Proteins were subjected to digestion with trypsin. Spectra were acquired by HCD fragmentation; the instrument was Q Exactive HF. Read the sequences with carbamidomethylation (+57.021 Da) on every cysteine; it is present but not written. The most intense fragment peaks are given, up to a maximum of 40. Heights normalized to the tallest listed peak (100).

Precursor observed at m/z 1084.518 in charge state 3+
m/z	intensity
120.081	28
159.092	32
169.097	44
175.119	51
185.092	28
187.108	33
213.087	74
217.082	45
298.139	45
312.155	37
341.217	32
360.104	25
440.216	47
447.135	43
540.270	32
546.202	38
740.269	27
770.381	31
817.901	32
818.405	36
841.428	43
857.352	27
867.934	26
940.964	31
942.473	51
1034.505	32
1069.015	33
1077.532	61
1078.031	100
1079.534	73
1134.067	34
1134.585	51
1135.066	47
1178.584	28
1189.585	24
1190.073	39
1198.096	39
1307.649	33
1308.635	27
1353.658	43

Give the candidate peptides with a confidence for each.
VSEDDPDVQISWFVNNVEVHTAQTQTHR (99%)

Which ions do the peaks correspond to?
y1 +R = 175.119 | y6 = 770.381 | y7 +A = 841.428 | y8 +T = 942.473 | y9 +H = 1079.534 | y9++ = 540.270 | y11 +EV = 1307.649 | y14++ +NNV = 817.901 | y16++ +FV = 940.964 | y18++ +SW = 1077.532 | y19++ +I = 1134.067 | y20++ +Q = 1198.096 | y23++ +PDV = 1353.658 | b2 +VS = 187.108 | b5 +EDD = 546.202 | b8 +PDV = 857.352 | y18-NH3++ = 1069.015 | y20-NH3++ = 1189.585 | b2-H2O = 169.097 | b3-H2O = 298.139 | b7-H2O = 740.269 | DP-CO internal = 185.092 | DP internal = 213.087 | SE internal = 217.082 | PDV internal = 312.155 | VQI internal = 341.217 | EDD internal = 360.104 | PDVQ internal = 440.216 | SEDD internal = 447.135 | imm F = 120.081 | imm W = 159.092 | y14++ isotope = 818.405 | y18++ isotope = 1078.031

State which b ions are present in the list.
b2, b5 and b8.

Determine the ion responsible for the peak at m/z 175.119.
m/z 175.119 = y1; the last residue (R), charge 1+.